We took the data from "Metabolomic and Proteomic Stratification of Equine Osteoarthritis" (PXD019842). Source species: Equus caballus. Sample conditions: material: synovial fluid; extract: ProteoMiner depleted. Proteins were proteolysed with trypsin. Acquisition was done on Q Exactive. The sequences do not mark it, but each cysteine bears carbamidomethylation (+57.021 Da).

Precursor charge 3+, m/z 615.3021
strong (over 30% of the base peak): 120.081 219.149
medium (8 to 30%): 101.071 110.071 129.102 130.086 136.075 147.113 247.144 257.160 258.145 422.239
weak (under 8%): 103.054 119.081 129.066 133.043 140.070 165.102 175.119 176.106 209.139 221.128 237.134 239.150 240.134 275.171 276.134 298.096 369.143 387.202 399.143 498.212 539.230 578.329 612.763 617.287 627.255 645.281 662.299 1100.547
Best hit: VFTCHVEHQQGVFQK (confident, 99%)
Formula: C82H122N24O23S; Monoisotopic mass: 1842.8835 Da; Backbone bonds with an ion: 8 of 14; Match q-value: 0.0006; From protein: Ig mu chain C region (IGHM, A0A3Q2H908); Location: 321-335; Protein's organism: Equus caballus; Order not fixed by the main ion series: V1-F2, T3-H5, E7-Q10
Ions assigned: [(101.071, "imm Q"), (110.071, "imm H"), (120.081, "imm F"), (129.102, "y1-H2O"), (130.086, "y1-NH3"), (133.043, "imm C(cam)"), (147.113, "y1"), (209.139, "int. HV-CO"), (219.149, "a2"), (237.134, "int. HV"), (247.144, "b2"), (257.160, "y2-H2O"), (258.145, "y2-NH3"), (275.171, "y2"), (276.134, "int. FQ"), (298.096, "int. CH"), (399.143, "int. TCH"), (422.239, "y3"), (498.212, "int. TCHV"), (578.329, "y5"), (617.287, "a5"), (645.281, "b5"), (662.299, "b11 2+"), (1100.547, "y9")]